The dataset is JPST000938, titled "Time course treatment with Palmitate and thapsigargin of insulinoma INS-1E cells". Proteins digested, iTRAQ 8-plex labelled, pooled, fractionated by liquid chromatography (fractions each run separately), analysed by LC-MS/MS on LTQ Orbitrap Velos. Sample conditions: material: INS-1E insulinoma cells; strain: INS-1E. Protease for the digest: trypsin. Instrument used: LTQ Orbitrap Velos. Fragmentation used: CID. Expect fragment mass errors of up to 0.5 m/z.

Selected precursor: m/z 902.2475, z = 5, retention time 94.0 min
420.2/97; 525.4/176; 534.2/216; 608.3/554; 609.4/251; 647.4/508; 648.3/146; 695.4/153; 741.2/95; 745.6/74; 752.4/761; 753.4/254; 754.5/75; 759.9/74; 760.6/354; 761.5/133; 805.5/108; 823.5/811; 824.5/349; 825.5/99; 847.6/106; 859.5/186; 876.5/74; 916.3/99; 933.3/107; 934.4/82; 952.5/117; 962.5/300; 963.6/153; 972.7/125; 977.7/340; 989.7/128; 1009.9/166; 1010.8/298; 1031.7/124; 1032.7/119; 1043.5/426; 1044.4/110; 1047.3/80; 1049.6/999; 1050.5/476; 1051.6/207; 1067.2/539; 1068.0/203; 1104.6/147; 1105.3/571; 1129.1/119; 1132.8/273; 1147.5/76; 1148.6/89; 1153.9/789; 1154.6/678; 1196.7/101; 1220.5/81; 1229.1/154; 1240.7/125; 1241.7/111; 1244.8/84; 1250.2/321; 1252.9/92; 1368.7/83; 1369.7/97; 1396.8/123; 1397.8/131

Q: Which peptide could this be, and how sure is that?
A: [iTRAQ8plex]-DNIISDYDQIIDYVERTFTGEHVVALM[Oxidation]PEAGSPQHAR (99%)

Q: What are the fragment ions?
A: 420.2 b1 | 525.4 y10^2 | 534.2 b2 | 608.3 y5 | 609.4 y5+i | 647.4 b3 | 648.3 b3+i | 695.4 y6 | 752.4 y7 | 753.4 y7+i | 760.6 b4 | 761.5 b4+i | 823.5 y8 | 824.5 y8+i | 847.6 b5 | 952.5 y9 | 962.5 b6 | 963.6 b6+i | 1043.5 b24^3 | 1047.3 y28^3 | 1049.6 y10 | 1050.5 y10+i | 1129.1 b16^2 | 1153.9 b27^3 | 1240.7 b8 | 1241.7 b8+i | 1250.2 y33^3 | 1368.7 b9 | 1396.8 b21^2

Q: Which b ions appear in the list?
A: b1, b2, b3, b4, b5, b6, b8, b9, b16, b21, b24 and b27.